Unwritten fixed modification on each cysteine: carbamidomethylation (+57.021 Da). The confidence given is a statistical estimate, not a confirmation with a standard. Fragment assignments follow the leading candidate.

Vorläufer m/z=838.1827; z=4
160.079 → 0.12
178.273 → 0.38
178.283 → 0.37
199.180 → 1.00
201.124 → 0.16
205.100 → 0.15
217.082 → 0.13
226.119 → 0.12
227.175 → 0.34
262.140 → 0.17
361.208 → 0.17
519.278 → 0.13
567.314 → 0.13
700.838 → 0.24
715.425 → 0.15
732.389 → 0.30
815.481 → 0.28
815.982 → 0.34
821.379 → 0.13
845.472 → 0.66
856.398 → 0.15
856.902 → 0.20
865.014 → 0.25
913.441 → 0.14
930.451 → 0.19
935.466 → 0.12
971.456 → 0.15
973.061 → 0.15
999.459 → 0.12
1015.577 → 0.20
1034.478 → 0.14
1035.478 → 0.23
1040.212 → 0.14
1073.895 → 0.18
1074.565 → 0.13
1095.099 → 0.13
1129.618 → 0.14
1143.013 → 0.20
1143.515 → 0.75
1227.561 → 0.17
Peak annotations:
- y13++, 715.425
- y15++, 815.481
- y16++, 865.014
- b9, 1034.478
- y10-NH3, 1129.618
- a2, 205.100
- y15++ isotope, 815.982
Likeliest peptide: MTCDIRGSLQEDSQVTVAIVLENRSSSILK
Confidence: tentative
Likely also present: GVPQIEVTFDIDANGILNVSAVDK [z=3] - y2 262.140, y3 361.208, y5 519.278, y7 732.389, y8 845.472, y10 1015.577

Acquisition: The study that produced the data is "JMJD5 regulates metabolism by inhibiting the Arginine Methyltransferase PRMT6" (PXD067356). The study's record names Homo sapiens and Mus musculus. Protease used: trypsin. Acquisition details: instrument Orbitrap Fusion Lumos, fragmentation HCD.